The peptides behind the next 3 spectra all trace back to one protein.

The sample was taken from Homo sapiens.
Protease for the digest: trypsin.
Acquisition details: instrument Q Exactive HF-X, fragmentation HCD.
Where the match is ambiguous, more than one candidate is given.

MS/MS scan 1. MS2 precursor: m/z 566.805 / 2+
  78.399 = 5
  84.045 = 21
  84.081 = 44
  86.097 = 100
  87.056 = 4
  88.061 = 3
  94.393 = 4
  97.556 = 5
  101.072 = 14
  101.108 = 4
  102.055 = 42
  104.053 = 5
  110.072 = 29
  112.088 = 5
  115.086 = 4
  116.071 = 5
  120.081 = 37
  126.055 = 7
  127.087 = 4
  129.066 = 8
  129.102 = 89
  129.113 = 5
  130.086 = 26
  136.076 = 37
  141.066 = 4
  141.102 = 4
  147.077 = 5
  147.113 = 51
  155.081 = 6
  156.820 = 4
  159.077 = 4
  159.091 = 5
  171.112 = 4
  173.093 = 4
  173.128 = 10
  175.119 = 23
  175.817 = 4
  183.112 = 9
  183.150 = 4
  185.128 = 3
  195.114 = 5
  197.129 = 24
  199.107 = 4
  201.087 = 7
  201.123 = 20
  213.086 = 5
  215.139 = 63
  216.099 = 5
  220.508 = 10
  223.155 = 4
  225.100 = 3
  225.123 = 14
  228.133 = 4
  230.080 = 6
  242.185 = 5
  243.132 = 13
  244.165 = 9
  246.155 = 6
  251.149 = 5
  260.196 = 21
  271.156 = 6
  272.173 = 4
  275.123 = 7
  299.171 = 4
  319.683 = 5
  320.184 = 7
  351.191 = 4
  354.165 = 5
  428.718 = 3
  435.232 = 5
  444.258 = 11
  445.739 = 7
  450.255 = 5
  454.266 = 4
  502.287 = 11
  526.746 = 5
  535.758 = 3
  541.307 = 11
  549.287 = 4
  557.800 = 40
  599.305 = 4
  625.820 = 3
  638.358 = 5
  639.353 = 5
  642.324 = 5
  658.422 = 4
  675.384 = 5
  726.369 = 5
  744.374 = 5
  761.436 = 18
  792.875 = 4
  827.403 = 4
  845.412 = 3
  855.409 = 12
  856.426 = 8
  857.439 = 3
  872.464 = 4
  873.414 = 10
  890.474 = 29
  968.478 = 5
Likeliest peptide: ELECIREIK - 0.99
Identified fragments: 84.05 E-H2O immonium; 84.08 K-NH3 immonium; 86.10 L/I immonium; 101.11 K immonium; 102.06 a1; 112.09 R-NH3 immonium; 129.10 y1-H2O; 129.11 R immonium; 130.09 y1-NH3; 147.11 y1; 215.14 a2; 225.12 b2-H2O; 242.19 y2-H2O; 243.13 b2; 260.20 y2; 354.17 b3-H2O; 445.74 y7^2; 502.29 y8^2; 557.80 prec-H2O^2; 658.42 y5; 726.37 b6-H2O; 744.37 b6; 761.44 y6; 845.41 a7; 855.41 b7-H2O; 872.46 y7-H2O; 873.41 b7; 890.47 y7; 968.48 b8-H2O

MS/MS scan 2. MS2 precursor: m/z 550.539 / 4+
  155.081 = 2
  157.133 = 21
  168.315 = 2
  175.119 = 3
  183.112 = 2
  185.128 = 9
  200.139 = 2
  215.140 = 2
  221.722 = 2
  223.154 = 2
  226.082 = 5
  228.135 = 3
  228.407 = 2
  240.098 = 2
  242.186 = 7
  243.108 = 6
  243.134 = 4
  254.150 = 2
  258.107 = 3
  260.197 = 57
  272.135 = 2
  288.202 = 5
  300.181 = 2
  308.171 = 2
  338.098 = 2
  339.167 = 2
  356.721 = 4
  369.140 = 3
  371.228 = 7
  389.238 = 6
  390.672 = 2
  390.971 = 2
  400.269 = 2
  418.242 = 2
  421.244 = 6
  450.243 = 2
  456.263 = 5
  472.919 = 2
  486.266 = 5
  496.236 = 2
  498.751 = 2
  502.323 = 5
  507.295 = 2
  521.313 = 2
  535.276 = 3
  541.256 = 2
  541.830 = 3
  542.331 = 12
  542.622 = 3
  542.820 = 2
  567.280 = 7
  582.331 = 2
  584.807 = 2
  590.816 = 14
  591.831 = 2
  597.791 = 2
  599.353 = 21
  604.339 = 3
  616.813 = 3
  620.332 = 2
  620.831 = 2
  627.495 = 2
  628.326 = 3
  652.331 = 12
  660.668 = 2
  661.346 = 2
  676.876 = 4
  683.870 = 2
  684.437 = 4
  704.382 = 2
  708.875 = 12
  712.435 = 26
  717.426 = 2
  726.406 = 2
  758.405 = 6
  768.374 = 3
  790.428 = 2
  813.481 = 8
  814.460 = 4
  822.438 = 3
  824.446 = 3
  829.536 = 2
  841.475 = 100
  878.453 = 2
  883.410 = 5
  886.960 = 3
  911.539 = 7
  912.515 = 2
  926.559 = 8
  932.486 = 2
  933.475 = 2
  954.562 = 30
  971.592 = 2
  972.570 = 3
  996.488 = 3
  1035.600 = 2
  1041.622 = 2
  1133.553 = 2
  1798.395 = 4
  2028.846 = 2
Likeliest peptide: ALNQEQVIAVHIDNGFM[+15.9949]RK - 0.99
Identified fragments: 157.13 a2; 185.13 b2; 450.24 y3; 472.92 y12^3; 498.75 y8^2; 567.28 y9^2; 616.81 y10^2; 620.33 y11-CH4SO^2; 620.83 y11-CH4SO^2 13C; 652.33 y11^2; 676.88 y12-CH4SO^2; 704.38 y6-CH4SO; 708.88 y12^2; 726.41 y13-CH4SO^2; 758.41 y13^2; 768.37 y6; 822.44 y14^2; 878.45 y15-NH3^2; 883.41 y7; 886.96 y15^2; 996.49 y8; 1133.55 y9

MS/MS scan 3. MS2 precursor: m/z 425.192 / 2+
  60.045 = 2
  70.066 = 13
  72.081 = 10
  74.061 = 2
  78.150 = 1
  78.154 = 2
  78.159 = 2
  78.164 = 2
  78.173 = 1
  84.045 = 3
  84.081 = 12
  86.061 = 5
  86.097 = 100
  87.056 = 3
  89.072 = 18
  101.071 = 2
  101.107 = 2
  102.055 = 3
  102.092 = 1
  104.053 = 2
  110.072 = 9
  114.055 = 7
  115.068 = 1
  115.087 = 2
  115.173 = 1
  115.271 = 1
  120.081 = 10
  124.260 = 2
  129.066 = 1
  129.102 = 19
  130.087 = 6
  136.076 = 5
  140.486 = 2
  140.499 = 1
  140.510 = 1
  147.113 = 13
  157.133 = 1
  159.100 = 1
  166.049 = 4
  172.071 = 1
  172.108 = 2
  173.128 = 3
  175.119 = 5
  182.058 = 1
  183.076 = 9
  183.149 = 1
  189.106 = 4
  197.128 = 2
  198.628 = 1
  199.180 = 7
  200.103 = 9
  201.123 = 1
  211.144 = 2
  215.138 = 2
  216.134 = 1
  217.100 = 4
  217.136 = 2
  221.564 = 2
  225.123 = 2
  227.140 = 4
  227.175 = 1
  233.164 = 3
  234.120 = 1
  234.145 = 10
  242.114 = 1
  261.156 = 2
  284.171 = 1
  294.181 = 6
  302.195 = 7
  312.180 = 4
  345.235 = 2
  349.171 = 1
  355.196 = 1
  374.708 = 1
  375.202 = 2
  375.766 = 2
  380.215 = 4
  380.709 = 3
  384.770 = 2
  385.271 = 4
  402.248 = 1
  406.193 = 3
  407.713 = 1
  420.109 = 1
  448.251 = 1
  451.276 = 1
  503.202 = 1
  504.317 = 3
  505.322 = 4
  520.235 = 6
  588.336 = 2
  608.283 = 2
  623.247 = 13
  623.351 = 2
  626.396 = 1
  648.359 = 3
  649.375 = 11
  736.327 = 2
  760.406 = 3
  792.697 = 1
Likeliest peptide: [+42.0106]-ALCNGDSK - 0.99
Identified fragments: 60.05 S immonium; 84.08 K-NH3 immonium; 86.06 a1; 86.10 L/I immonium; 87.06 N immonium; 101.11 K immonium; 114.06 b1; 129.10 y1-H2O; 130.09 y1-NH3; 147.11 y1; 216.13 y2-H2O; 227.14 b2; 234.15 y2; 349.17 y3; 406.19 y4; 520.24 y5; 623.25 y6; 736.33 y7

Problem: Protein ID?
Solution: GMP synthase [glutamine-hydrolyzing] (GMPS, P49915).

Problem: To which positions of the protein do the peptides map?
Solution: ALCNGDSK (2-9), ELECIREIK (223-231), ALNQEQVIAVHIDNGFMRK (259-277).

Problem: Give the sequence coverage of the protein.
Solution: Residues covered: 36; residues in the protein: 693; coverage: 5%.